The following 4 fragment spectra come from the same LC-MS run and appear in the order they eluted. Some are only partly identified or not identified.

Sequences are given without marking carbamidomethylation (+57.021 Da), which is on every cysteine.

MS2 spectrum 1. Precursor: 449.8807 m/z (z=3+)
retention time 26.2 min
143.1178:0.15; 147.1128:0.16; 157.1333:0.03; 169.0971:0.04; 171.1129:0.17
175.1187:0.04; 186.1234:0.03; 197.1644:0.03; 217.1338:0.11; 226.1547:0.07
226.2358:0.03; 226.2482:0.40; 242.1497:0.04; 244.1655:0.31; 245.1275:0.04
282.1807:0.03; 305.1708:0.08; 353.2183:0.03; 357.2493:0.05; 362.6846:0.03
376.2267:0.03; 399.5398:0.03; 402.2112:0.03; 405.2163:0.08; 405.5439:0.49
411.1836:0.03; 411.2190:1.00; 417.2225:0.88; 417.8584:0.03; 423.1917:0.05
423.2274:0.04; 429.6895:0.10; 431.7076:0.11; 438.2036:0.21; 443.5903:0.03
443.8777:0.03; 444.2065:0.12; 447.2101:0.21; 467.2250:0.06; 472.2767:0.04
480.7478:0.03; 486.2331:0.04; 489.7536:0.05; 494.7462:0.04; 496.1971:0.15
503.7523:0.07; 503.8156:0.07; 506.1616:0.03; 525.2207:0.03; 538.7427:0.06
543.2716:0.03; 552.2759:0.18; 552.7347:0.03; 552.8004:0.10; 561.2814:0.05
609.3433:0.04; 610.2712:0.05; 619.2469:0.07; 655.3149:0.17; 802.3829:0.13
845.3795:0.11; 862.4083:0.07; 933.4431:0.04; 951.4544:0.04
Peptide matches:
* KGLAS(ph)SDHDIPK, 0.60
* KGLASS(ph)DHDIPK, 0.40
The peaks do not settle the modification site.
Annotation for the leading candidate:
143.1178:0.15 (unknown); 147.1128:0.16 (y1); 157.1333:0.03 (unknown); 169.0971:0.04 (b2-NH3); 171.1129:0.17 (unknown)
175.1187:0.04 (unknown); 186.1234:0.03 (b2); 197.1644:0.03 (unknown); 217.1338:0.11 (unknown); 226.1547:0.07 (y2-H2O)
226.2358:0.03 (unknown); 226.2482:0.40 (unknown); 242.1497:0.04 (internal-GLA); 244.1655:0.31 (y2); 245.1275:0.04 (unknown)
282.1807:0.03 (b3-NH3); 305.1708:0.08 (y5++); 353.2183:0.03 (b4-NH3); 357.2493:0.05 (y3); 362.6846:0.03 (y6++)
376.2267:0.03 (unknown); 399.5398:0.03 (unknown); 402.2112:0.03 (unknown); 405.2163:0.08 (unknown); 405.5439:0.49 (unknown)
411.1836:0.03 (unknown); 411.2190:1.00 (unknown); 417.2225:0.88 (parent-H3PO4+++); 417.8584:0.03 (unknown); 423.1917:0.05 (unknown)
423.2274:0.04 (unknown); 429.6895:0.10 (unknown); 431.7076:0.11 (unknown); 438.2036:0.21 (unknown); 443.5903:0.03 (unknown)
443.8777:0.03 (parent-H2O+++); 444.2065:0.12 (parent-NH3+++); 447.2101:0.21 (b9-H3PO4++); 467.2250:0.06 (unknown); 472.2767:0.04 (y4)
480.7478:0.03 (unknown); 486.2331:0.04 (unknown); 489.7536:0.05 (unknown); 494.7462:0.04 (unknown); 496.1971:0.15 (b9++)
503.7523:0.07 (b10-H3PO4++); 503.8156:0.07 (unknown); 506.1616:0.03 (unknown); 525.2207:0.03 (y9++); 538.7427:0.06 (unknown)
543.2716:0.03 (unknown); 552.2759:0.18 (b11-H3PO4++); 552.7347:0.03 (b10++); 552.8004:0.10 (unknown); 561.2814:0.05 (y11-H3PO4++)
609.3433:0.04 (unknown); 610.2712:0.05 (y11++); 619.2469:0.07 (unknown); 655.3149:0.17 (unknown); 802.3829:0.13 (unknown)
845.3795:0.11 (unknown); 862.4083:0.07 (unknown); 933.4431:0.04 (unknown); 951.4544:0.04 (y9-H3PO4)

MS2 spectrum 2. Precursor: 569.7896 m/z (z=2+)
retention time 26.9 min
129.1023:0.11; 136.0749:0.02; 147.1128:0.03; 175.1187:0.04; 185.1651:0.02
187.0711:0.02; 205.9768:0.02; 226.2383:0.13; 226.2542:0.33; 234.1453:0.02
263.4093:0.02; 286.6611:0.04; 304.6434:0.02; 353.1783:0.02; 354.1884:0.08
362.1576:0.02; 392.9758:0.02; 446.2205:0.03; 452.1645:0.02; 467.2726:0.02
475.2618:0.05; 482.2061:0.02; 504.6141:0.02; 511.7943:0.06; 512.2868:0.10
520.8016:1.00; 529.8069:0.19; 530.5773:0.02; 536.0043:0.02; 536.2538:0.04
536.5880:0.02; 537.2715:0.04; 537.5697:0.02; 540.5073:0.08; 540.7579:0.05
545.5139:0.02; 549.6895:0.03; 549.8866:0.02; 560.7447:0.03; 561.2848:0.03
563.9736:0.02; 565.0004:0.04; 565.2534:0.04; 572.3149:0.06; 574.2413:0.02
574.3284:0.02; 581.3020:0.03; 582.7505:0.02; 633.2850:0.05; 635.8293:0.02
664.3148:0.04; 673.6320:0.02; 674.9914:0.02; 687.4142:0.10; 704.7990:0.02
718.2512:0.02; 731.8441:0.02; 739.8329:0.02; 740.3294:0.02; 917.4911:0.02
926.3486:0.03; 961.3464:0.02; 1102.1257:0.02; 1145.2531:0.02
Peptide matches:
* RNT(ph)LVSGGVR, 0.90
Mods: phosphorylation on T3
Calculated mass: 1137.5656 Da
Annotation:
129.1023:0.11 (unknown); 136.0749:0.02 (unknown); 147.1128:0.03 (unknown); 175.1187:0.04 (y1); 185.1651:0.02 (unknown)
187.0711:0.02 (unknown); 205.9768:0.02 (unknown); 226.2383:0.13 (unknown); 226.2542:0.33 (unknown); 234.1453:0.02 (unknown)
263.4093:0.02 (unknown); 286.6611:0.04 (unknown); 304.6434:0.02 (unknown); 353.1783:0.02 (unknown); 354.1884:0.08 (b3-H3PO4)
362.1576:0.02 (unknown); 392.9758:0.02 (unknown); 446.2205:0.03 (unknown); 452.1645:0.02 (b3); 467.2726:0.02 (b4-H3PO4)
475.2618:0.05 (y5); 482.2061:0.02 (unknown); 504.6141:0.02 (unknown); 511.7943:0.06 (unknown); 512.2868:0.10 (unknown)
520.8016:1.00 (parent-H3PO4++); 529.8069:0.19 (unknown); 530.5773:0.02 (unknown); 536.0043:0.02 (unknown); 536.2538:0.04 (unknown)
536.5880:0.02 (unknown); 537.2715:0.04 (unknown); 537.5697:0.02 (unknown); 540.5073:0.08 (unknown); 540.7579:0.05 (unknown)
545.5139:0.02 (unknown); 549.6895:0.03 (unknown); 549.8866:0.02 (unknown); 560.7447:0.03 (unknown); 561.2848:0.03 (unknown)
563.9736:0.02 (unknown); 565.0004:0.04 (unknown); 565.2534:0.04 (b4); 572.3149:0.06 (unknown); 574.2413:0.02 (unknown)
574.3284:0.02 (y6); 581.3020:0.03 (unknown); 582.7505:0.02 (unknown); 633.2850:0.05 (unknown); 635.8293:0.02 (unknown)
664.3148:0.04 (b5); 673.6320:0.02 (unknown); 674.9914:0.02 (unknown); 687.4142:0.10 (y7); 704.7990:0.02 (unknown)
718.2512:0.02 (unknown); 731.8441:0.02 (unknown); 739.8329:0.02 (unknown); 740.3294:0.02 (unknown); 917.4911:0.02 (unknown)
926.3486:0.03 (unknown); 961.3464:0.02 (unknown); 1102.1257:0.02 (unknown); 1145.2531:0.02 (unknown)

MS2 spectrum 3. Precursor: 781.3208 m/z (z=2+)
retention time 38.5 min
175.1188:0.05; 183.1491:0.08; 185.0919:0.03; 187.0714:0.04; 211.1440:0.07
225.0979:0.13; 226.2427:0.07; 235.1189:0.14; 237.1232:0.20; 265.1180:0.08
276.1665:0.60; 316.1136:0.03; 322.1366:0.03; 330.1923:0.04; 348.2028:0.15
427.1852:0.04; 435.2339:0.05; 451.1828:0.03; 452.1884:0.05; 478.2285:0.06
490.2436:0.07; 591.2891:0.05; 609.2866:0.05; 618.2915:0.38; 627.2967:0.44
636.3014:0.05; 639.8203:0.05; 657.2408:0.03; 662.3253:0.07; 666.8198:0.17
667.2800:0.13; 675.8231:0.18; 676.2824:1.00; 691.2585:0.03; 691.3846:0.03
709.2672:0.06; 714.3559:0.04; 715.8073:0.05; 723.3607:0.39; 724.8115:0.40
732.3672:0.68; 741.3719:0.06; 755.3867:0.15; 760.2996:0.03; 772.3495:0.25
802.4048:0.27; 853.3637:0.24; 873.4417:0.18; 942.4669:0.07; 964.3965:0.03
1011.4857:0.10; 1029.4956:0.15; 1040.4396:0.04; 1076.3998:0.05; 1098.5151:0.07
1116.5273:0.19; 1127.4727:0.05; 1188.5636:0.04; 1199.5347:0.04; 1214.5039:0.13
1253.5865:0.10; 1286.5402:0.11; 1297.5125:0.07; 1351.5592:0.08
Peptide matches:
* TYGEEEPVS(ph)PM(ox)AR, 0.90
Mods: phosphorylation on S9 and oxidation on M11
Calculated mass: 1560.6167 Da
Annotation:
175.1188:0.05 (y1); 183.1491:0.08 (unknown); 185.0919:0.03 (unknown); 187.0714:0.04 (unknown); 211.1440:0.07 (unknown)
225.0979:0.13 (unknown); 226.2427:0.07 (unknown); 235.1189:0.14 (unknown); 237.1232:0.20 (a2); 265.1180:0.08 (b2)
276.1665:0.60 (unknown); 316.1136:0.03 (unknown); 322.1366:0.03 (b3); 330.1923:0.04 (unknown); 348.2028:0.15 (unknown)
427.1852:0.04 (y7++); 435.2339:0.05 (unknown); 451.1828:0.03 (b4); 452.1884:0.05 (unknown); 478.2285:0.06 (unknown)
490.2436:0.07 (y4); 591.2891:0.05 (unknown); 609.2866:0.05 (unknown); 618.2915:0.38 (unknown); 627.2967:0.44 (unknown)
636.3014:0.05 (unknown); 639.8203:0.05 (unknown); 657.2408:0.03 (y5); 662.3253:0.07 (unknown); 666.8198:0.17 (unknown)
667.2800:0.13 (unknown); 675.8231:0.18 (unknown); 676.2824:1.00 (unknown); 691.2585:0.03 (b6-H2O); 691.3846:0.03 (unknown)
709.2672:0.06 (b6); 714.3559:0.04 (unknown); 715.8073:0.05 (unknown); 723.3607:0.39 (unknown); 724.8115:0.40 (unknown)
732.3672:0.68 (unknown); 741.3719:0.06 (unknown); 755.3867:0.15 (y7-H3PO4); 760.2996:0.03 (unknown); 772.3495:0.25 (unknown)
802.4048:0.27 (unknown); 853.3637:0.24 (y7); 873.4417:0.18 (unknown); 942.4669:0.07 (unknown); 964.3965:0.03 (y8-H2O)
1011.4857:0.10 (unknown); 1029.4956:0.15 (unknown); 1040.4396:0.04 (unknown); 1076.3998:0.05 (unknown); 1098.5151:0.07 (unknown)
1116.5273:0.19 (unknown); 1127.4727:0.05 (unknown); 1188.5636:0.04 (unknown); 1199.5347:0.04 (y11-H3PO4); 1214.5039:0.13 (unknown)
1253.5865:0.10 (unknown); 1286.5402:0.11 (unknown); 1297.5125:0.07 (y11); 1351.5592:0.08 (unknown)

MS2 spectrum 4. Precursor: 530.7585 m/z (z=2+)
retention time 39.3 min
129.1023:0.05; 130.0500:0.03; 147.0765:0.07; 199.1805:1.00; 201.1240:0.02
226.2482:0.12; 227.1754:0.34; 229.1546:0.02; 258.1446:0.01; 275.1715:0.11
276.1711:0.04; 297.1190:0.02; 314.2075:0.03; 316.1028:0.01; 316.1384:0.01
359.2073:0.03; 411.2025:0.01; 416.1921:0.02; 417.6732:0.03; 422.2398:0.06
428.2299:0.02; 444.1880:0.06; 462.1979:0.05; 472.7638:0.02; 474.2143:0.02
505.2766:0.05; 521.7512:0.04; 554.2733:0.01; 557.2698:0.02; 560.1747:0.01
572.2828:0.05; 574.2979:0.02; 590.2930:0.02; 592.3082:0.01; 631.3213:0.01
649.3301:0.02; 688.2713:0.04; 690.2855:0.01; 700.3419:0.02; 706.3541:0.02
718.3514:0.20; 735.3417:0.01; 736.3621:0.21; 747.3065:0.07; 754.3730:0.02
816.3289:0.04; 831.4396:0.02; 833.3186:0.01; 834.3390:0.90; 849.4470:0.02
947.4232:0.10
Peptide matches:
* IISGST(ph)FKQ, 0.80
* IISGS(ph)TFKQ, 0.15
The peaks do not settle the modification site.
Annotation for the leading candidate:
129.1023:0.05 (unknown); 130.0500:0.03 (y1-NH3); 147.0765:0.07 (y1); 199.1805:1.00 (a2); 201.1240:0.02 (internal-IS)
226.2482:0.12 (unknown); 227.1754:0.34 (b2); 229.1546:0.02 (unknown); 258.1446:0.01 (y2-NH3); 275.1715:0.11 (y2)
276.1711:0.04 (internal-FK); 297.1190:0.02 (unknown); 314.2075:0.03 (b3); 316.1028:0.01 (unknown); 316.1384:0.01 (unknown)
359.2073:0.03 (unknown); 411.2025:0.01 (unknown); 416.1921:0.02 (unknown); 417.6732:0.03 (y7++); 422.2398:0.06 (y3)
428.2299:0.02 (unknown); 444.1880:0.06 (unknown); 462.1979:0.05 (unknown); 472.7638:0.02 (unknown); 474.2143:0.02 (y8++)
505.2766:0.05 (y4-H3PO4); 521.7512:0.04 (parent-H2O++); 554.2733:0.01 (unknown); 557.2698:0.02 (unknown); 560.1747:0.01 (unknown)
572.2828:0.05 (unknown); 574.2979:0.02 (unknown); 590.2930:0.02 (unknown); 592.3082:0.01 (y5-H3PO4); 631.3213:0.01 (unknown)
649.3301:0.02 (y6-H3PO4); 688.2713:0.04 (unknown); 690.2855:0.01 (y5); 700.3419:0.02 (unknown); 706.3541:0.02 (unknown)
718.3514:0.20 (unknown); 735.3417:0.01 (unknown); 736.3621:0.21 (y7-H3PO4); 747.3065:0.07 (y6); 754.3730:0.02 (unknown)
816.3289:0.04 (y7-H2O); 831.4396:0.02 (unknown); 833.3186:0.01 (unknown); 834.3390:0.90 (y7); 849.4470:0.02 (y8-H3PO4)
947.4232:0.10 (y8)

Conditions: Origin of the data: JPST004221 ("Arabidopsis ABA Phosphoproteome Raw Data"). Sample organism: Arabidopsis thaliana. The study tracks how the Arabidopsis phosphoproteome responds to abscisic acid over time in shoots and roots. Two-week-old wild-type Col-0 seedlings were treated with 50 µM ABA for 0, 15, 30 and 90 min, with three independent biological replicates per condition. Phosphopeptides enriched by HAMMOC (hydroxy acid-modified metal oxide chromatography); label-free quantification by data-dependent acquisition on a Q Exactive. Proteins were proteolysed with trypsin. Which instrument and fragmentation? Q Exactive and HCD.